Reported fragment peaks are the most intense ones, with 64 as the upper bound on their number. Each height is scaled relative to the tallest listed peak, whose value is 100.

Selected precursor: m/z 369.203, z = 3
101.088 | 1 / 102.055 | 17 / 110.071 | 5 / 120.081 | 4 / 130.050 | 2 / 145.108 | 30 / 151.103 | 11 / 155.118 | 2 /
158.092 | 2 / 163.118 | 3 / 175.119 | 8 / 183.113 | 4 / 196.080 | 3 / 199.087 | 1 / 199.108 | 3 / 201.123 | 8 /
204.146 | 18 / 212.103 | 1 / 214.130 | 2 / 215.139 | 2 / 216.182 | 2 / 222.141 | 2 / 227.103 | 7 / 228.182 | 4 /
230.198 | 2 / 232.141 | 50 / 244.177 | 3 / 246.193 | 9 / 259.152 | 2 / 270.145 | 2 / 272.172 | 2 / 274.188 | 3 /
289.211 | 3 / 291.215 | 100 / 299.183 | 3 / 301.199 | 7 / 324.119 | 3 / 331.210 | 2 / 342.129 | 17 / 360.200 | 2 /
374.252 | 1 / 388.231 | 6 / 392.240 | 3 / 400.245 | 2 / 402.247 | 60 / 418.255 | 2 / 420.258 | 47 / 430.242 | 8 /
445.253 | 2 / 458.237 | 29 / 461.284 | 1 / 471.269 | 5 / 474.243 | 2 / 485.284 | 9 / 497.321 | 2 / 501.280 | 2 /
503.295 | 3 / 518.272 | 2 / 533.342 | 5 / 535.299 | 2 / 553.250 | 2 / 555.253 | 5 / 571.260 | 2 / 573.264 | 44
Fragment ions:
| m/z | ion |
|---|---|
| 291.215 | y1+ |
| 420.258 | y2+ |
| 533.342 | y3+ |
| 232.141 | b1+ |
| 458.237 | b3+ |
| 573.264 | b4+ |
| 274.188 | y1-NH3+ |
| 402.247 | y2-H2O+ |
| 555.253 | b4-H2O+ |
| 204.146 | a1+ |
| 301.199 | a2+ |
| 430.242 | a3+ |
| 199.108 | PE-CO internal |
| 227.103 | PE internal |
| 324.119 | PED-H2O internal |
| 342.129 | PED internal |
| 102.055 | imm. E |
| 145.108 | cleaved tag |
Interpretation: (itraq4)-SPEDLEK(itraq4) (confidence 99%)
Explained intensity: 76%; Bond coverage: 5 of 6; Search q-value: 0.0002; Observed mass: 1104.587 Da; Order taken from the database: P2-E3

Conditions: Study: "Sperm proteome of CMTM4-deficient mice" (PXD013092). The sample was prepared from Mus musculus. Experimental condition: material: sperm; itraq mix: Cmtm4 knockout and wild type. The digest was prepared with trypsin. The peptides were measured on Q Exactive.